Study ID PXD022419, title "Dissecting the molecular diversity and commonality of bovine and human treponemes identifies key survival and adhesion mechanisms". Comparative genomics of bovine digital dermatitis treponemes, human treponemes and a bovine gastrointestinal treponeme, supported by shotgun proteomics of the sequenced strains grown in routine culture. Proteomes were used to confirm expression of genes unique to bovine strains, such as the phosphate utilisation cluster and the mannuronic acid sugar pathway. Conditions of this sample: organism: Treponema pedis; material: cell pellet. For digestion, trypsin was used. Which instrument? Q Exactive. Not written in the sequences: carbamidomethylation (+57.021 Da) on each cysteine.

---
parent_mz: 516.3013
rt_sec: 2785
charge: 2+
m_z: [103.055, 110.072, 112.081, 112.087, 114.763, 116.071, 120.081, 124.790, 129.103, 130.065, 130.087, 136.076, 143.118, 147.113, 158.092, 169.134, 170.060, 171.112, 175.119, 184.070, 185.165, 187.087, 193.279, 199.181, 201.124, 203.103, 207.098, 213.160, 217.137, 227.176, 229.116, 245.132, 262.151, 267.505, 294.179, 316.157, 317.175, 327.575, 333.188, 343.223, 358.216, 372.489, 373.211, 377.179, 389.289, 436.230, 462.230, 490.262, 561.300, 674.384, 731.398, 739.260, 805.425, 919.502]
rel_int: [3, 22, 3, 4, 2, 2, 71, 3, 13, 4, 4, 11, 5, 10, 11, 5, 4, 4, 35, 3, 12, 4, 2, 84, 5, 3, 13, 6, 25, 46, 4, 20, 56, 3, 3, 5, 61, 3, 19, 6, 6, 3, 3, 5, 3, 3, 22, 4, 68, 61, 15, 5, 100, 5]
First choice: LLMLVESAR
How sure: 0.99
Other possibilities: -
Calculated mass: 1030.5845 Da
Share of listed intensity explained: 57%
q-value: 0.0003
Neutral mass: 1030.588 Da
Order not shown by the fragments: S7-A8
Assigned peaks: 805.425 = y7, 199.181 = a2, 561.300 = y5, 674.384 = y6, 227.176 = b2, 175.119 = y1, 217.137 = internal-LM-CO, 462.230 = y4, 245.132 = internal-LM, 333.188 = y3, 185.165 = internal-LV-CO, 158.092 = y1-NH3, 358.216 = b3, 213.160 = internal-LV, 112.087 = imm(R-NH3)